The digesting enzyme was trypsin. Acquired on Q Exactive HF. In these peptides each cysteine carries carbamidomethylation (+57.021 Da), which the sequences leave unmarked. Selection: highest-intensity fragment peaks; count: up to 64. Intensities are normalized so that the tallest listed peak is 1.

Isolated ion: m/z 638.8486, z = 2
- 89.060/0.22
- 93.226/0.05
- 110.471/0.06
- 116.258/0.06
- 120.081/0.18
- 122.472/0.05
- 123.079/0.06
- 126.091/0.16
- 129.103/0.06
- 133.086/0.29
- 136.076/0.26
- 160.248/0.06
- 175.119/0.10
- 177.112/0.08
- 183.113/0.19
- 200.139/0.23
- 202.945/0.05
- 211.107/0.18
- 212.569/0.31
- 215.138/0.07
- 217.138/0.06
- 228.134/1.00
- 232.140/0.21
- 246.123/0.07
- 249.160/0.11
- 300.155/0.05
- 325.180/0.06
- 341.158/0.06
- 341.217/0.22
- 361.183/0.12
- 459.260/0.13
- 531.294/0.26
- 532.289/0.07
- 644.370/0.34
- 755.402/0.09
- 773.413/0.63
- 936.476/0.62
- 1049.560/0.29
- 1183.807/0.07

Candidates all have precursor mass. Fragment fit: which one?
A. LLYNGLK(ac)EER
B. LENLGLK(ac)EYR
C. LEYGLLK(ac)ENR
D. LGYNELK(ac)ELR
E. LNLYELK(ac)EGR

Candidate E, LNLYELK(ac)EGR. Counting the matched b and y ions gives 2 for A, 1 for B, 1 for C, 1 for D and 9 for E.

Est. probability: 99%
Identified fragments: 126.091 imm K(ac)-NH3; 136.076 imm Y; 175.119 y1; 200.139 a2; 211.107 b2-NH3; 228.134 b2; 232.140 y2; 300.155 int(K(ac)E); 341.217 b3; 361.183 y3; 644.370 y5; 755.402 y6-H2O; 773.413 y6; 936.476 y7; 1049.560 y8